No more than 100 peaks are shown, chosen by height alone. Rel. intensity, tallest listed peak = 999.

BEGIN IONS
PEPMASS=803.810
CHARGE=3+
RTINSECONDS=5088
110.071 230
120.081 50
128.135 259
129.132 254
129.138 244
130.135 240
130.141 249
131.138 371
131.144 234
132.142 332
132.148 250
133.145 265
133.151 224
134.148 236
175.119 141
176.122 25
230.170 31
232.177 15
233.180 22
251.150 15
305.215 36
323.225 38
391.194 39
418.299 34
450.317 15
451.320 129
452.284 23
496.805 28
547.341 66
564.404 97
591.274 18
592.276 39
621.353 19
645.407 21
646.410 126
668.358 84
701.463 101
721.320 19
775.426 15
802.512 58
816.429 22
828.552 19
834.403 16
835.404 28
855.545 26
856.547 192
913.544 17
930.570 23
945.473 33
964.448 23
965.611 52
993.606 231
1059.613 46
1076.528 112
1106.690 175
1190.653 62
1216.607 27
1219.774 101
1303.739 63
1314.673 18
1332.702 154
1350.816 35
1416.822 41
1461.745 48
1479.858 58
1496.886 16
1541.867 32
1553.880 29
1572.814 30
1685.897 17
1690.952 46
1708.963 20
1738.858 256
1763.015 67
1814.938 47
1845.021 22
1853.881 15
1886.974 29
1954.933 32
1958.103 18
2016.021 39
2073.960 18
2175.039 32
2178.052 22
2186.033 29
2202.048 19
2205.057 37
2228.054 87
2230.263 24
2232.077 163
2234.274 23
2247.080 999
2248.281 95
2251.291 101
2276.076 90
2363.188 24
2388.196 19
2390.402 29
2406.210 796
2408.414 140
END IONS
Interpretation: (+304.21)-IEVPLHLLMEQTHLK(+304.21) - 99%
Mods: a TMTpro tag on the N-terminus and a TMTpro tag on K15 | Chemical formula: C98[13C]14H187N23[15N]4O28S | Backbone bonds with an ion: 12 of 14 | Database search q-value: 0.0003 | Protein: Heat shock protein 105 kDa (Hsph1, Q66HA8) | Residues: 317-331 | Neutral mass: 2408.408 Da | Order not fixed by the main ion series: P4-L5, Q11-T12
Annotation: 110.071 is immonium H; 128.135 is reporter ion; 129.132 is reporter ion; 129.138 is reporter ion; 130.135 is reporter ion; 130.141 is reporter ion; 131.138 is reporter ion; 131.144 is reporter ion; 132.142 is reporter ion; 132.148 is reporter ion; 133.145 is reporter ion; 133.151 is reporter ion; 134.148 is reporter ion; 305.215 is cleaved tag; 418.299 is b1; 451.320 is y1; 547.341 is b2; 564.404 is y2; 646.410 is b3; 701.463 is y3; 828.552 is a5; 856.547 is b5; 913.544 is y5-NH3; 930.570 is y5; 965.611 is a6; 993.606 is b6; 1059.613 is y6; 1106.690 is b7; 1190.653 is y7; 1219.774 is b8; 1303.739 is y8; 1350.816 is b9; 1416.822 is y9; 1479.858 is b10; 1553.880 is y10; 1690.952 is b12-H2O; 1708.963 is b12

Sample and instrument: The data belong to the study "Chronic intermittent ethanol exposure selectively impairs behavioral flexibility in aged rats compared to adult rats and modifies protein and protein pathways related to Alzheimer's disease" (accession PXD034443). The sample derives from Rattus norvegicus. The sample: material: hippocampus; time: aged (70 weeks old at start); tmt mix: ethanol gavage and water gavage rats; fraction: 15. Proteolysis: trypsin. Instrument: Q Exactive HF.